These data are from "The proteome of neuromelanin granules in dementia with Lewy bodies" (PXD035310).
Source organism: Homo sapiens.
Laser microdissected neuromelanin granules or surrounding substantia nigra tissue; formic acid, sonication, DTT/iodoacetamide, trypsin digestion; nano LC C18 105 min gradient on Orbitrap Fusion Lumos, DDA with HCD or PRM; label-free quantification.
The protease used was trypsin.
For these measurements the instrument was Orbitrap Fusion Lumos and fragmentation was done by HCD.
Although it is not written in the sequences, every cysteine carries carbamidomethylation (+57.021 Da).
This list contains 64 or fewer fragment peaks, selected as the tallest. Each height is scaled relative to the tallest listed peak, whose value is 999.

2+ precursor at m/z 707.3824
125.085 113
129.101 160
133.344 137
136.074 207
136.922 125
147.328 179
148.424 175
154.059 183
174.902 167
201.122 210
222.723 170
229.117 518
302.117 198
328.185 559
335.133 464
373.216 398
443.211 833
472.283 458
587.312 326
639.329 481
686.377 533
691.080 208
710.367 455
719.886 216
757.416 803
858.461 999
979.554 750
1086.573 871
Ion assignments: 858.461 -> y8 | 1086.573 -> y10 | 443.211 -> b4 | 757.416 -> y7 | 328.185 -> b3 | 686.377 -> y6 | 229.117 -> b2 | 639.329 -> b6-H2O | 472.283 -> y4 | 710.367 -> b7-H2O | 373.216 -> y3 | 587.312 -> y5 | 201.122 -> a2
Suggested sequence: [Formyl]-SLVDLTAVDVPTR, 0.85
Chemical formula: C61H104N16O22
Mass error: -0.6 ppm
Matched intensity: 68%
Protein: NADH dehydrogenase [ubiquinone] iron-sulfur protein 3, mitochondrial (NDUFS3, O75489)
Species: Homo sapiens
Neutral mass: 1412.750 Da
Order taken from the database: S1-L2, P11-R13